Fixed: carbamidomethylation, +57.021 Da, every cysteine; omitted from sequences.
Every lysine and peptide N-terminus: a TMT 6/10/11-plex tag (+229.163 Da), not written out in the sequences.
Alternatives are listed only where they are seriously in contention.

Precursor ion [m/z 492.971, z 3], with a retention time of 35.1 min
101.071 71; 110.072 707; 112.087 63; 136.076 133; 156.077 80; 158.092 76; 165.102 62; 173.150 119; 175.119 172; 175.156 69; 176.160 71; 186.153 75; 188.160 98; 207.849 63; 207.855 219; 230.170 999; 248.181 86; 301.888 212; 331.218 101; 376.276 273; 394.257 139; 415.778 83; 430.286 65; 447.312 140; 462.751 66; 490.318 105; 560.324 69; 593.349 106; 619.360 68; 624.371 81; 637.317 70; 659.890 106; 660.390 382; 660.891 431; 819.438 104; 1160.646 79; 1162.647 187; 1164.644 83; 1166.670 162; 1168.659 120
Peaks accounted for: y1 = 376.276 | y2 = 490.318 | y3 = 619.360 | y5 = 819.438 | b3²⁺ = 394.257 | whole tag = 230.170
Candidate: KAEAENK [fairly confident, 85%] or other [doubtful, 15%]
Molecular formula: C56[13C]12H116N13[15N]3O19
Theoretical neutral mass: 1475.8916 Da
Intensity explained: 26%
Measured neutral mass: 1475.891 Da
Order not shown by the fragments: K1-A2

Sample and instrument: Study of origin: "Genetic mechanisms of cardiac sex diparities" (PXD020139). The sample originates from Mus musculus. Conditions of this sample: material: heart; mixed conditions: sexes and strains or genotypes in one TMT set; fraction: 3. Proteolytic enzyme: trypsin. Spectra were recorded on Q Exactive HF using HCD fragmentation.